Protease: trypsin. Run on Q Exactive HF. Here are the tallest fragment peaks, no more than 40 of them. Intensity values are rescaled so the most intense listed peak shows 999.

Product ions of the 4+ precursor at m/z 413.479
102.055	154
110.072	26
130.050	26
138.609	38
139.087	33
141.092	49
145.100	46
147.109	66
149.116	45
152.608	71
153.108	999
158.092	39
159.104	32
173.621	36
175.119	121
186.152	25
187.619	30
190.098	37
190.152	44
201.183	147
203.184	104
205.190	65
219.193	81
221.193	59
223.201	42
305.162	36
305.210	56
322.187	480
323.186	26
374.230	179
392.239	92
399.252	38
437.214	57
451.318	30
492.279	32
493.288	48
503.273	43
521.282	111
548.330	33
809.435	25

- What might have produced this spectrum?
  - (itraq8)-SEFNK(itraq8)DFR (confidence 0.99)

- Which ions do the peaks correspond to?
  175.12 y1 | 322.19 y2 | 437.21 y3 | 492.28 y5 2+ | 392.24 b1 | 521.28 b2 | 158.09 y1-NH3 | 305.16 y2-NH3 | 503.27 b2-H2O | 493.29 a2 | 102.06 Imm-E | 305.21 whole tag

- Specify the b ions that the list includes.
  b1 and b2.

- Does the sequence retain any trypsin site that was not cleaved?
  1 missed: after K5.

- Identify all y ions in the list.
  y1, y2, y3 and y5.

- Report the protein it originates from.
  CD63 antigen (CD63, A0A8C2N8C5), residues 113 to 120.